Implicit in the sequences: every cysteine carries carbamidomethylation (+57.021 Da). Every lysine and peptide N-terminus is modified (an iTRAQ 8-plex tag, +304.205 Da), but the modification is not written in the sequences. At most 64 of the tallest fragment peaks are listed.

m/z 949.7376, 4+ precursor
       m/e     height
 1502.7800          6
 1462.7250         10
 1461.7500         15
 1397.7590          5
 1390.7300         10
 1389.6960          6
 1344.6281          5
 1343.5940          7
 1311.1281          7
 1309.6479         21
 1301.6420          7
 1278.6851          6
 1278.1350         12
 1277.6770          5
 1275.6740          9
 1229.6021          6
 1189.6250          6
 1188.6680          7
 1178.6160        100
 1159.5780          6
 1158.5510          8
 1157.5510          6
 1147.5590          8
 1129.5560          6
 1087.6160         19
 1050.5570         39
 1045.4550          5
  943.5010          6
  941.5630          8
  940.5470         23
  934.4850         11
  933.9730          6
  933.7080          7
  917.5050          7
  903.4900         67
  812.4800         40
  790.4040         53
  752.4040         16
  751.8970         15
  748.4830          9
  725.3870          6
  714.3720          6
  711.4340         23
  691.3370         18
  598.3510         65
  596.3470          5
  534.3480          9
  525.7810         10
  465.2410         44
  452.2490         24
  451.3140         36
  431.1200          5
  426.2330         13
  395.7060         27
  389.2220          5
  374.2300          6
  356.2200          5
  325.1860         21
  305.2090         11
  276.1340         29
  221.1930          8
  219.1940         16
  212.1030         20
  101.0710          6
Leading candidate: CPEVLFQPNLTGLEM[Oxidation]DGIADSTFQTIM[Oxidation]K
How sure: almost certain
Modifications: oxidation on M15 and oxidation on M27; Molecular formula: C152[13C]14H267N39[15N]2O53S3; Theoretical neutral mass: 3794.9030 Da; Intensity explained: 70%; Bond coverage: 18 of 27; Order taken from the database: P2-E3, T11-I18, D20-S21
Ions assigned: 101.0710: imm. Q, 212.1030: internal PN, 276.1340: internal FQ, 305.2090: intact tag, 325.1860: internal PNL, 356.2200: y3++, 426.2330: internal PNLT, 451.3140: y1, 465.2410: b1, 598.3510: y2, 691.3370: b3, 711.4340: y3, 748.4830: y4-CH4SO, 790.4040: b4, 812.4800: y4, 903.4900: b5, 940.5470: y5, 1050.5570: b6, 1087.6160: y6, 1147.5590: y18++, 1178.6160: b7, 1188.6680: y7, 1275.6740: b8, 1309.6479: y21++, 1389.6960: b9, 1390.7300: y9, 1397.7590: y10-CH4SO, 1461.7500: y10, 1502.7800: b10

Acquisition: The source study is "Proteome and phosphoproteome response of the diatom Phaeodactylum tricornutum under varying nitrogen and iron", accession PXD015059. Species of origin: Phaeodactylum tricornutum. The sample was digested using trypsin. MS used: LTQ Orbitrap Velos.